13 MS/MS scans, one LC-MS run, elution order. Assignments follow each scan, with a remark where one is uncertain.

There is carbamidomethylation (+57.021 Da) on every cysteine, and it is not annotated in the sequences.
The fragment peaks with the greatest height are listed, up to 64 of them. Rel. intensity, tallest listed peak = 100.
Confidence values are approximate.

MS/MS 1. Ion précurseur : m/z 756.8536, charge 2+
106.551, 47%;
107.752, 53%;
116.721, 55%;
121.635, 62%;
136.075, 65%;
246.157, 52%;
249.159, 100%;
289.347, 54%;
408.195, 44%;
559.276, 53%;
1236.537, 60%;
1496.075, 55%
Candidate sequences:
1) YIATTQM[+15.9949]EPTDAR | high, 90%
Error: +0.0 ppm | Cleavages seen: 3 of 12 | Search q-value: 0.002 | From protein: Aminopeptidase (ASPBRDRAFT_55767, A0A1L9UHS6)
Peak labels: {"246.157": "y2", "559.276": "y5", "1236.537": "y11", "249.159": "a2", "136.075": "Imm-Y"}

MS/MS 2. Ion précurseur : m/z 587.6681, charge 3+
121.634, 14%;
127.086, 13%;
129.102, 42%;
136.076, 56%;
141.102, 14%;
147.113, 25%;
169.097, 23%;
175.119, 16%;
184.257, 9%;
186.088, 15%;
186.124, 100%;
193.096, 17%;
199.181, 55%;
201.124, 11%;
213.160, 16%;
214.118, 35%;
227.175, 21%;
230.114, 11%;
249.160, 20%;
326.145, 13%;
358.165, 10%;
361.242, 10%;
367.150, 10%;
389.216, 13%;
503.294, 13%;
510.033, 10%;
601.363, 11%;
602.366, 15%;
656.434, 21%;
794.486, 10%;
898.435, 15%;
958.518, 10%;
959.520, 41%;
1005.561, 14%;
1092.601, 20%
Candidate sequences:
1) LLNASAVSPDHPVVITK | high, 90%
Error: -0.4 ppm | Cleavages seen: 6 of 16 | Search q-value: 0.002 | From protein: Carbamoyl phosphate synthase arginine-specific large chain, mitochondrial (ASPBRDRAFT_126460, A0A1L9UJQ2)
Peak labels: {"147.113": "y1", "361.242": "y3", "656.434": "y6", "1005.561": "y9", "503.294": "y9++", "1092.601": "y10", "227.175": "b2", "129.102": "y1-H2O", "199.181": "a2", "230.114": "int(ASA)"}

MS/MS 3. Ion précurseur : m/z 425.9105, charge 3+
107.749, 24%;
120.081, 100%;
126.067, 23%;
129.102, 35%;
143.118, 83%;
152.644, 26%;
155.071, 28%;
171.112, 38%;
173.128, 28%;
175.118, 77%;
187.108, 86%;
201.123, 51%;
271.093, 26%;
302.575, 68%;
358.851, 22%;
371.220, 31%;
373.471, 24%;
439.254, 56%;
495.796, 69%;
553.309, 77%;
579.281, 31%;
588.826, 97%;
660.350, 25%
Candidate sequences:
1) VADISLAAFGRR | high, 90%
Error: +0.1 ppm | Cleavages seen: 5 of 11 | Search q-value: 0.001 | From protein: Adenosylhomocysteinase (ASPBRDRAFT_523937, A0A1L9UR08)
Peak labels: {"175.118": "y1", "439.254": "y8++", "495.796": "y9++", "553.309": "y10++", "588.826": "y11++", "171.112": "b2", "143.118": "a2", "173.128": "int(IS-CO)", "201.123": "int(IS)", "120.081": "Imm-F"}

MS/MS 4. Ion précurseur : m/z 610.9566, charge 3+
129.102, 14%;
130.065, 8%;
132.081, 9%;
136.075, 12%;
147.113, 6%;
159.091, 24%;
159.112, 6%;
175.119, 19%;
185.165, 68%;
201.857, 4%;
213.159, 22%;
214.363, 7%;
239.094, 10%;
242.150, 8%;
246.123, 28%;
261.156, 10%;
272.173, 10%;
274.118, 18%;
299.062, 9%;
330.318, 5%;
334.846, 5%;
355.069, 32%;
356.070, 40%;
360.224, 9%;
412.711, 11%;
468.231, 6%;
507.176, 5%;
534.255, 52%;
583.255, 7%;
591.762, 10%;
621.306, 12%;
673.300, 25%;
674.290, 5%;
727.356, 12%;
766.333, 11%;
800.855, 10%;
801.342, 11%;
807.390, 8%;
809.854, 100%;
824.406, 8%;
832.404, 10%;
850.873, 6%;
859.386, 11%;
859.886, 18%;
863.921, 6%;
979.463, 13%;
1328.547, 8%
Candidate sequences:
1) LVSWYDNEWGYSRR | very high, 99%
Error: -0.3 ppm | Cleavages seen: 8 of 13 | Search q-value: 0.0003 | From protein: Glyceraldehyde-3-phosphate dehydrogenase (ASPBRDRAFT_196232, A0A1L9UKG1)
Peak labels: {"175.119": "y1", "824.406": "y6", "412.711": "y6++", "534.255": "y8++", "591.762": "y9++", "673.300": "y10++", "766.333": "y11++", "809.854": "y12++", "859.386": "y13++", "213.159": "b2", "621.306": "y5-NH3", "807.390": "y6-NH3", "468.231": "y7-H2O++", "583.255": "y9-NH3++", "1328.547": "y10-NH3", "800.855": "y12-H2O++", "801.342": "y12-NH3++", "850.873": "y13-NH3++", "185.165": "a2", "246.123": "int(SW-CO)", "274.118": "int(SW)", "136.075": "Imm-Y", "159.091": "Imm-W", "859.886": "y13++ 13C"}

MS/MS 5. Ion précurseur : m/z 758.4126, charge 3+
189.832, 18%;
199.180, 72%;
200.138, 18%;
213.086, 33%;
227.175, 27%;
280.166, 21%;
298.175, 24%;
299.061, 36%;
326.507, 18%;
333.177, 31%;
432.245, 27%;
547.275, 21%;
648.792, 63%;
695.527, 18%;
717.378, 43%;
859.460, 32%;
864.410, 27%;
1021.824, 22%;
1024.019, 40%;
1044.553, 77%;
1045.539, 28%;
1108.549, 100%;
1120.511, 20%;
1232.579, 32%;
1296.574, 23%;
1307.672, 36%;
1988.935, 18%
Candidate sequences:
1) IIEEAPVTIAKPITFQAM[+15.9949]ER | low, 60%
Peak labels: {"1108.549": "y9", "1307.672": "y11", "859.460": "y15++", "1024.019": "y18++", "227.175": "b2", "199.180": "a2", "280.166": "int(PVT-H2O)", "298.175": "int(PVT)"}

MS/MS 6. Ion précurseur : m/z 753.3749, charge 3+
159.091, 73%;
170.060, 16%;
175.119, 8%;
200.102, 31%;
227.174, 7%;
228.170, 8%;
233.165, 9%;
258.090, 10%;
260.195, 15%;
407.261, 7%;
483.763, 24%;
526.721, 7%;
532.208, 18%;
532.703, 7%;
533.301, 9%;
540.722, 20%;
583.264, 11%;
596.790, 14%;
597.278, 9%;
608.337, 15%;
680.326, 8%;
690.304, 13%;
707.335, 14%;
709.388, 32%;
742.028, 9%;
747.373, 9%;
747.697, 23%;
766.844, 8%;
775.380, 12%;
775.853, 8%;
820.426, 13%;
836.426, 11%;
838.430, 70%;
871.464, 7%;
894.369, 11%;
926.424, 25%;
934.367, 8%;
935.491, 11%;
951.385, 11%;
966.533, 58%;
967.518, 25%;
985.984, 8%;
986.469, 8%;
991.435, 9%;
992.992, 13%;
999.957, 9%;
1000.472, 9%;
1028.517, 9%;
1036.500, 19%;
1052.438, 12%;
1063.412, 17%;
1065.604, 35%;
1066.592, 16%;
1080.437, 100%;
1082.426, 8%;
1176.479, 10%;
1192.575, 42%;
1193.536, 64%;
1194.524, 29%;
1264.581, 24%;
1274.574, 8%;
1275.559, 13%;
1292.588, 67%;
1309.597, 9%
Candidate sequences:
1) WSEDRYNEIVKETSNFIK | very high, 99%
Error: +0.6 ppm | Cleavages seen: 11 of 17 | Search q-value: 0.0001 | From protein: Elongation factor 1-alpha (ASPBRDRAFT_180763, A0A1L9UG37)
Peak labels: {"260.195": "y2", "407.261": "y3", "608.337": "y5", "709.388": "y6", "838.430": "y7", "966.533": "y8", "483.763": "y8++", "1065.604": "y9", "533.301": "y9++", "992.992": "y16++", "1036.500": "y17++", "951.385": "b7", "1080.437": "b8", "540.722": "b8++", "1193.536": "b9", "1292.588": "b10", "775.380": "b12++", "926.424": "b15++", "999.957": "b16++", "820.426": "y7-H2O", "934.367": "b7-NH3", "1063.412": "b8-NH3", "532.208": "b8-NH3++", "1176.479": "b9-NH3", "1274.574": "b10-H2O", "1275.559": "b10-NH3", "766.844": "b12-NH3++", "991.435": "b16-NH3++", "1052.438": "a8", "747.373": "precursor-H2O+++", "747.697": "precursor-NH3+++", "228.170": "int(VK)", "159.091": "Imm-W"}

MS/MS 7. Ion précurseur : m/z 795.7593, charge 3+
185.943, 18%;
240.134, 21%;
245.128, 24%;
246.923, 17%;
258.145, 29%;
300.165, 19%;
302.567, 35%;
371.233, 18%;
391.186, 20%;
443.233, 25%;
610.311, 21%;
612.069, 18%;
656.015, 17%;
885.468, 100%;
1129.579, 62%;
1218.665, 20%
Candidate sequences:
1) GKNILIATGSEATPFPGLNIDEK | low, 60%
Peak labels: {"391.186": "y3", "885.468": "y8", "443.233": "y8++", "1129.579": "y10", "300.165": "b3", "258.145": "y2-H2O", "245.128": "int(PF)"}

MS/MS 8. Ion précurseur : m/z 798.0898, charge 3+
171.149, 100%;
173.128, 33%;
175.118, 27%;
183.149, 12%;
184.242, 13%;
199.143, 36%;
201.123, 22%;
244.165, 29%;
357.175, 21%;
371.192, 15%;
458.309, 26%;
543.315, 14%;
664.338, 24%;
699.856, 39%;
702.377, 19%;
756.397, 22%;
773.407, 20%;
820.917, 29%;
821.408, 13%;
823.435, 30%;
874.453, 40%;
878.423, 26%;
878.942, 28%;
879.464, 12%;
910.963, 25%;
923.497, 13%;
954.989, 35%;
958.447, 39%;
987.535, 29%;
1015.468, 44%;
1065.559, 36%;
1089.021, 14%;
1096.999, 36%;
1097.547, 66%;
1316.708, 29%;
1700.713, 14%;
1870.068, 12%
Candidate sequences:
1) VVGDLAQFM[+15.9949]VSNKLTAEDVIAR | high, 90%
Error: +0.3 ppm | Cleavages seen: 10 of 21 | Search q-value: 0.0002 | From protein: Pyruvate carboxylase (ASPBRDRAFT_127560, A0A1L9UI34)
Peak labels: {"175.118": "y1", "458.309": "y4", "702.377": "y6", "773.407": "y7", "874.453": "y8", "987.535": "y9", "1316.708": "y12", "954.989": "y17++", "1097.547": "y20++", "199.143": "b2", "371.192": "b4", "756.397": "y7-NH3", "910.963": "y16-NH3++", "1089.021": "y20-NH3++", "1065.559": "b20-NH3++", "171.149": "a2", "357.175": "int(GDLA)"}

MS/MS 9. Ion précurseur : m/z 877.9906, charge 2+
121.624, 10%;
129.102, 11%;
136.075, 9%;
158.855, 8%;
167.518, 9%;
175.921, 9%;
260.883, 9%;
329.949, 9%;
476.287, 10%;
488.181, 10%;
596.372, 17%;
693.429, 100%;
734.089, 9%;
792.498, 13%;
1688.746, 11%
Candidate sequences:
1) ETGATATALFVPPPLAAK | low, 60%
Peak labels: {"596.372": "y6", "693.429": "y7", "792.498": "y8", "129.102": "y1-H2O", "476.287": "int(PPPLA)"}

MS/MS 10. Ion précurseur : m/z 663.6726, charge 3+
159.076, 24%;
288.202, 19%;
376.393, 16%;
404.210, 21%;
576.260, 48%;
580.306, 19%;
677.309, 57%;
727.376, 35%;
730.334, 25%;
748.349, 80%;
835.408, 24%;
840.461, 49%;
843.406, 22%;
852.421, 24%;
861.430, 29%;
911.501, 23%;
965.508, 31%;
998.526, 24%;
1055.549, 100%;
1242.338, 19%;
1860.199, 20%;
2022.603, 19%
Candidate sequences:
1) NFDKLSFLYLATGDQEK | high, 90%
Error: +3.4 ppm | Cleavages seen: 7 of 16 | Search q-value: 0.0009 | From protein: Coatomer subunit alpha (ASPBRDRAFT_196184, A0A1L9UK38)
Peak labels: {"404.210": "y3", "576.260": "y5", "677.309": "y6", "748.349": "y7", "861.430": "y8", "852.421": "b7", "965.508": "b8", "730.334": "y7-H2O", "835.408": "b7-NH3", "727.376": "b13-NH3++", "159.076": "int(TG)"}

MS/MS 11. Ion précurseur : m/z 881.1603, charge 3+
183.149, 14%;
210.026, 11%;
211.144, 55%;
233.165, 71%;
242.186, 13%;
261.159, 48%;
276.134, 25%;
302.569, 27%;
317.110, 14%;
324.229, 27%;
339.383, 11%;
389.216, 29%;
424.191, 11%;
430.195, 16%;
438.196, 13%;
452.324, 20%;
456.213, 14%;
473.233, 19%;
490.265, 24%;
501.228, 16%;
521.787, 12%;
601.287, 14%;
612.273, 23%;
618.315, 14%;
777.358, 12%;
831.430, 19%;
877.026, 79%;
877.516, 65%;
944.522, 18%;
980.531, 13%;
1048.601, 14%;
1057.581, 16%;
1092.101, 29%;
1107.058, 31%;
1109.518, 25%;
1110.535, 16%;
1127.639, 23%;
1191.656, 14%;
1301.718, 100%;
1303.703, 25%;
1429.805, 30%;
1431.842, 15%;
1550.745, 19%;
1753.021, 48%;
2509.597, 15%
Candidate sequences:
1) IFQASDNIPLIKPFLLNVQTQNK | high, 90%
Error: -1.8 ppm | Cleavages seen: 10 of 22 | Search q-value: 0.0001 | From protein: Clathrin heavy chain (ASPBRDRAFT_75887, A0A1L9UI58)
Peak labels: {"490.265": "y4", "618.315": "y5", "831.430": "y7", "944.522": "y8", "1057.581": "y9", "1301.718": "y11", "1429.805": "y12", "1753.021": "y15", "877.026": "y15++", "261.159": "b2", "389.216": "b3", "473.233": "y4-NH3", "601.287": "y5-NH3", "233.165": "a2", "183.149": "int(IP-CO)", "211.144": "int(IP)", "242.186": "int(IK)", "276.134": "int(FQ)", "317.110": "int(SDN)", "324.229": "int(IPL)", "430.195": "int(SDNI)", "452.324": "int(PLIK)"}

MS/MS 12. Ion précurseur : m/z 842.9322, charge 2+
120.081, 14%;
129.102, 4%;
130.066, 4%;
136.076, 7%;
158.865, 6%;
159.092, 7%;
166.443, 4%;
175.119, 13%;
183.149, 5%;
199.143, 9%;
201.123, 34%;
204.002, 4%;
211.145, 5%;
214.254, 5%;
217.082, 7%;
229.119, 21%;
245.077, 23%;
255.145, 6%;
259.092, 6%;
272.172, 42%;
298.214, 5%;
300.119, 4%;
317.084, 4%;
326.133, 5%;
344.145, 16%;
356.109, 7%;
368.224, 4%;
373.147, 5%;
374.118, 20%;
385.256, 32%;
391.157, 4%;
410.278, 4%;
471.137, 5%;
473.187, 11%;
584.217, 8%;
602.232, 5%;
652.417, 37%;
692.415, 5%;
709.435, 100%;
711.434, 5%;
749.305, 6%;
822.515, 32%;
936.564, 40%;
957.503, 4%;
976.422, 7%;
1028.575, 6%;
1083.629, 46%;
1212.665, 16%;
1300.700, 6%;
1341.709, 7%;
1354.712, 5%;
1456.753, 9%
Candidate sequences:
1) DLDEEFNLGPGILPR | very high, 99%
Error: +1.8 ppm | Cleavages seen: 11 of 14 | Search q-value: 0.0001 | From protein: 2-oxoglutarate dehydrogenase, mitochondrial (ASPBRDRAFT_43970, A0A1L9UH99)
Peak labels: {"175.119": "y1", "272.172": "y2", "385.256": "y3", "652.417": "y6", "709.435": "y7", "822.515": "y8", "936.564": "y9", "1083.629": "y10", "1212.665": "y11", "1341.709": "y12", "1456.753": "y13", "229.119": "b2", "344.145": "b3", "473.187": "b4", "602.232": "b5", "749.305": "b6", "976.422": "b8", "255.145": "y2-NH3", "368.224": "y3-NH3", "692.415": "y7-NH3", "326.133": "b3-H2O", "584.217": "b5-H2O", "201.123": "a2", "183.149": "int(LP-CO)", "211.145": "int(LP)", "217.082": "int(DE-CO)", "245.077": "int(DE)", "259.092": "int(EE)", "356.109": "int(DEE-H2O)", "374.118": "int(DEE)", "120.081": "Imm-F"}

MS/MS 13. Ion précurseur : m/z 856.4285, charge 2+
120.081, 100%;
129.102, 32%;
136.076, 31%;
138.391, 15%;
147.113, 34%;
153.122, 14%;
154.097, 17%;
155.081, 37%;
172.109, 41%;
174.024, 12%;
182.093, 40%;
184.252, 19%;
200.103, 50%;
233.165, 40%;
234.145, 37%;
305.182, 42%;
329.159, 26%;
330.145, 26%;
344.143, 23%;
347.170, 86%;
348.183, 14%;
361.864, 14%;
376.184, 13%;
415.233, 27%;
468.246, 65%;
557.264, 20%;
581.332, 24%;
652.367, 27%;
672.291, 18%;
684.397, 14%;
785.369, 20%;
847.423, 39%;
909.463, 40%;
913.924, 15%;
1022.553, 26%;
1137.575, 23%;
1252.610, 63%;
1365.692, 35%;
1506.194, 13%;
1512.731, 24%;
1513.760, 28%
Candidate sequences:
1) QAFIDDLEQALYASK | very high, 99%
Error: -2.3 ppm | Cleavages seen: 12 of 14 | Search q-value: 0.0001 | From protein: 6-phosphogluconate dehydrogenase, decarboxylating (ASPBRDRAFT_70964, A0A1L9V0W5)
Peak labels: {"147.113": "y1", "234.145": "y2", "305.182": "y3", "468.246": "y4", "581.332": "y5", "652.367": "y6", "909.463": "y8", "1022.553": "y9", "1137.575": "y10", "1252.610": "y11", "1365.692": "y12", "200.103": "b2", "347.170": "b3", "129.102": "y1-H2O", "182.093": "b2-H2O", "329.159": "b3-H2O", "330.145": "b3-NH3", "557.264": "b5-H2O", "672.291": "b6-H2O", "172.109": "a2", "847.423": "precursor-H2O++", "344.143": "int(IDD)", "376.184": "int(FID)", "120.081": "Imm-F", "136.076": "Imm-Y"}

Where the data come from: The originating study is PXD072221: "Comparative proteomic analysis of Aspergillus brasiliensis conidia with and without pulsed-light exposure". Source species: Aspergillus brasiliensis CBS 101740. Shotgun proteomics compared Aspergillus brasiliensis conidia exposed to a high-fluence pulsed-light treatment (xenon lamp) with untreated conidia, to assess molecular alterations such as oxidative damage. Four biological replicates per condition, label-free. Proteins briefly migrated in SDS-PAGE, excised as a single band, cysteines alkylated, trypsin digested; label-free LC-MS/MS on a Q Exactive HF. Experimental condition: strain: CBS 101740; material: conidia; treatment: untreated control; dose: 0 J/cm2. Proteins were subjected to digestion with trypsin. The measurements were made on Q Exactive HF.